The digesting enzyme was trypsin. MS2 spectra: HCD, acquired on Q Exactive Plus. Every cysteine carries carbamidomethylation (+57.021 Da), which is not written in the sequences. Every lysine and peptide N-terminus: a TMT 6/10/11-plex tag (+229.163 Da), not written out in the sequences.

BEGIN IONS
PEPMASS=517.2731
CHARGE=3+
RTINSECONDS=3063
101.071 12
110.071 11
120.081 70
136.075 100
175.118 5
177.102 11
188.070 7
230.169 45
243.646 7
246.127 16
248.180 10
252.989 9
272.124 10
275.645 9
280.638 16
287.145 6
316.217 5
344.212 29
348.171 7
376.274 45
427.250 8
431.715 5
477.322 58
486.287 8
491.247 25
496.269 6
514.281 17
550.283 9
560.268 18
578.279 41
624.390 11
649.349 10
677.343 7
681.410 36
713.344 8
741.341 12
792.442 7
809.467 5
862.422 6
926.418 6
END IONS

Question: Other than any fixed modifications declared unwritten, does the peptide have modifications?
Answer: Yes (oxidation on M2).

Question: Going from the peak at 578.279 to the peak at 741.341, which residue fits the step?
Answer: With a residue mass of 163.063, tyrosine (Y) matches the gap of 163.062.

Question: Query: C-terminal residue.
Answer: Lysine (K)

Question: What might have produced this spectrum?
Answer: NM[+15.9949]SYQGFTK - 0.99

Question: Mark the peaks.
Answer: 101.071: immonium Q | 120.081: immonium F | 136.075: immonium Y | 230.169: intact tag | 316.217: a1 | 344.212: b1 | 376.274: y1 | 427.250: b2-CH4SO | 477.322: y2 | 491.247: b2 | 514.281: b3-CH4SO | 550.283: a3 | 560.268: b3-H2O | 578.279: b3 | 624.390: y3 | 677.343: b4-CH4SO | 681.410: y4 | 713.344: a4 | 741.341: b4 | 792.442: y5-NH3 | 809.467: y5 | 862.422: b6-CH4SO | 926.418: b6

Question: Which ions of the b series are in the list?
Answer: b1, b2, b3, b4 and b6.

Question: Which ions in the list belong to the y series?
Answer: y1, y2, y3, y4 and y5.

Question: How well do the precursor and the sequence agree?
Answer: We calculate m/z 517.2743, so the error is -2.4 ppm.

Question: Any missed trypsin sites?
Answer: There are none.